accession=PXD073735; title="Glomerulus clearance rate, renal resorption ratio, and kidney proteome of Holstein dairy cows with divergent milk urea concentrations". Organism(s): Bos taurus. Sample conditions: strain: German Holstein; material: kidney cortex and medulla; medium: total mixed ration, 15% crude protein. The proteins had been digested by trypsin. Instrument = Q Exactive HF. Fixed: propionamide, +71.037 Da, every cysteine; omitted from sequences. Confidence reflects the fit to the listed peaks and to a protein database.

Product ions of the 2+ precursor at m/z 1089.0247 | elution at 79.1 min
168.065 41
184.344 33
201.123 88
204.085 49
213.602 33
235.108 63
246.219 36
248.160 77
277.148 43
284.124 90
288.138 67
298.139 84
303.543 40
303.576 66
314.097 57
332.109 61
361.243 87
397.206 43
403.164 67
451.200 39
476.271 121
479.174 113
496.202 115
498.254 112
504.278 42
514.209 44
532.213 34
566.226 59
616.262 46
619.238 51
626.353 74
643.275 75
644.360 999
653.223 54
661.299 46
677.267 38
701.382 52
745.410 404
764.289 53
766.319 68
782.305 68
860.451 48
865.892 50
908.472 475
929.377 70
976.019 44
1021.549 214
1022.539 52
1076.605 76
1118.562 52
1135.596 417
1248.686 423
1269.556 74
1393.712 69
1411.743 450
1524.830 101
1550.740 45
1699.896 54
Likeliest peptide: FSEDCLYLNIYTPADLTK (99%)
Modifications: only the fixed ones
Monoisotopic mass: 2176.0398 Da
Mass error: -2.3 ppm
Matched intensity: 75%
Order not fixed by the main ion series: F1-S2, E3-D4, P13-A14, T17-K18
Peak assignments: y2+ (248.160), y3+ (361.243), y4+ (476.271), y6+ (644.360), y7+ (745.410), y8+ (908.472), y9+ (1021.549), y10+ (1135.596), y11+ (1248.686), y12+ (1411.743), y13+ (1524.830), b2+ (235.108), b4+ (479.174), b5+ (653.223), b6+ (766.319), b7+ (929.377), y6-H2O+ (626.353), y10-NH3+ (1118.562), PAD internal (284.124), CL internal (288.138), SED-H2O internal (314.097), SED internal (332.109), PADL internal (397.206), DCL internal (403.164), CLY internal (451.200), PADLT internal (498.254), LYLN internal (504.278), DCLY internal (566.226)